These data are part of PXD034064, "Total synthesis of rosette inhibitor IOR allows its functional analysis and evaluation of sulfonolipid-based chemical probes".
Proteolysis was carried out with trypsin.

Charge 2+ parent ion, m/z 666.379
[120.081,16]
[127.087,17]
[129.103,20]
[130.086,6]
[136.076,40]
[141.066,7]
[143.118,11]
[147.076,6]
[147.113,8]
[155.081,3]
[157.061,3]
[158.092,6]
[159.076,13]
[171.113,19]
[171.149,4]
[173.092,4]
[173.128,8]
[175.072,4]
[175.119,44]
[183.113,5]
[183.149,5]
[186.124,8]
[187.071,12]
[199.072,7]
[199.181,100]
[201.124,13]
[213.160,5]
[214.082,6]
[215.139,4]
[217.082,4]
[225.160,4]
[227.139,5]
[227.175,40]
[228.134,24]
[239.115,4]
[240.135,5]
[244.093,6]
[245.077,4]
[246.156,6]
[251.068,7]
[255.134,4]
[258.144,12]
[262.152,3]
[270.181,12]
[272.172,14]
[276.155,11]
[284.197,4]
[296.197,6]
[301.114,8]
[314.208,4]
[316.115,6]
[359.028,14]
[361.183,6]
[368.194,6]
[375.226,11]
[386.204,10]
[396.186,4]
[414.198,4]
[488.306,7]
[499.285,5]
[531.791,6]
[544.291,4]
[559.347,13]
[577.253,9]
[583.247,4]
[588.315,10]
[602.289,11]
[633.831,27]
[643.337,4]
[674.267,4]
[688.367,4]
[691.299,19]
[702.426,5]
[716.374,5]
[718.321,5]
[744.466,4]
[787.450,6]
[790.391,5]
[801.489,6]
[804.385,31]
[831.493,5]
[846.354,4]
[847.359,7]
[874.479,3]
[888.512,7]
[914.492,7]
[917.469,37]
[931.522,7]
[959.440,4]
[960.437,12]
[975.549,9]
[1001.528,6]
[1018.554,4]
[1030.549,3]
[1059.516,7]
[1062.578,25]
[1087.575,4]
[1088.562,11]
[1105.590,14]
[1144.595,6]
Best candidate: unidentified
Neutral mass: 1330.743 Da